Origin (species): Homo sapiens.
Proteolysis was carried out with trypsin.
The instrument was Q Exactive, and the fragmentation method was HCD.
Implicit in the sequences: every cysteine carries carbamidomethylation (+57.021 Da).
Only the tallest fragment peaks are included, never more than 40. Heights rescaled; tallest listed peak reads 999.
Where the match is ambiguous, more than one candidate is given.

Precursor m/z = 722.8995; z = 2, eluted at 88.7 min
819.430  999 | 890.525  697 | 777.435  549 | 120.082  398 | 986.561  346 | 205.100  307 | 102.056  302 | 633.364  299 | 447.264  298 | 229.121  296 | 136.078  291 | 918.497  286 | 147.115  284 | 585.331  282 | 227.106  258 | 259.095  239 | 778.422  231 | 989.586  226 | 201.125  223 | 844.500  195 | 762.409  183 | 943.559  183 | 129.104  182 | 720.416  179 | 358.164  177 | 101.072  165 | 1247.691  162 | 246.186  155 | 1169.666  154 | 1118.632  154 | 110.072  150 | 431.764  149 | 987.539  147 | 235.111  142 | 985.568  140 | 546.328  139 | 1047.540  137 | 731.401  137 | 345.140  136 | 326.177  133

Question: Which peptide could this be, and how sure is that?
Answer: FGAPEVLENLEVK, 99%

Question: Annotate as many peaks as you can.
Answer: 102.06 E immonium, 120.08 F immonium, 129.10 y1-18, 147.12 y1, 205.10 b2, 246.19 y2, 585.33 y10(2+), 731.40 y6, 943.56 y8, 1169.67 y10

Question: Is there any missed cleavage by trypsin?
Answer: None present.

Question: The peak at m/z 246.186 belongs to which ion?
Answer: Ion: y2. m/z: 246.186. Corresponds to the last 2 residues (VK), charge 1+.